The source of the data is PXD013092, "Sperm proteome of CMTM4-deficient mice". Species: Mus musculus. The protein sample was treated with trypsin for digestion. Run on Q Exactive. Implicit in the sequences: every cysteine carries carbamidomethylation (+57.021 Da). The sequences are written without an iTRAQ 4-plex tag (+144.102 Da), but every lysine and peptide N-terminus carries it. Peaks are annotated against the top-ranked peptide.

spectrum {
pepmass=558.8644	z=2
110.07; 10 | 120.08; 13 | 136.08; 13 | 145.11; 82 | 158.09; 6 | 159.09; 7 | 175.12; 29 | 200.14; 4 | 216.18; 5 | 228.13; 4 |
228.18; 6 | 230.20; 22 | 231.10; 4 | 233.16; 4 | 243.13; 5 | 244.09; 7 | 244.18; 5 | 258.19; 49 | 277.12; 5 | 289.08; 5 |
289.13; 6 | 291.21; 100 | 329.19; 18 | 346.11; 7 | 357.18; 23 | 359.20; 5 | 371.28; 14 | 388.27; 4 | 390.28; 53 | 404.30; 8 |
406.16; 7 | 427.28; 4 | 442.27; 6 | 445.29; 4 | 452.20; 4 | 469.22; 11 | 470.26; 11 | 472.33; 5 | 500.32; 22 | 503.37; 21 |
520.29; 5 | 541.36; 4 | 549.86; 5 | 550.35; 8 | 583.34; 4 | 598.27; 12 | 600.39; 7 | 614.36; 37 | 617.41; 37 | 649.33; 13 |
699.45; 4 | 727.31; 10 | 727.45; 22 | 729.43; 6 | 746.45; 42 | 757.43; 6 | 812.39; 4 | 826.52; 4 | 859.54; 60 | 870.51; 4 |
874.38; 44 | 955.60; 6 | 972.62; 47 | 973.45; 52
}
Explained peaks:
mz,ion
291.21,y1
390.28,y2
503.37,y3
617.41,y4
746.45,y5
859.54,y6
258.19,b1
371.28,b2
500.32,b3
614.36,b4
727.45,b5
826.52,b6
600.39,y4-17
729.43,y5-17
230.20,a1
472.33,a3
699.45,a5
549.86,precursor-18^2
550.35,precursor-17^2
200.14,internal NL-28
228.13,internal NL
243.13,internal IE
244.09,internal EN
357.18,internal IEN
470.26,internal IENL
145.11,intact tag
Likeliest peptide: IIENLVK
Assignment confidence: 99%
Modified residues: only the fixed ones; Molecular formula: C46[13C]6H93N11[15N]2O13; Calculated mass: 1115.7158 Da; Mass error: -1.4 ppm; Bonds covered: 6 of 6; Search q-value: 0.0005; Precursor neutral mass: 1115.714 Da; Order not fixed by the main ion series: none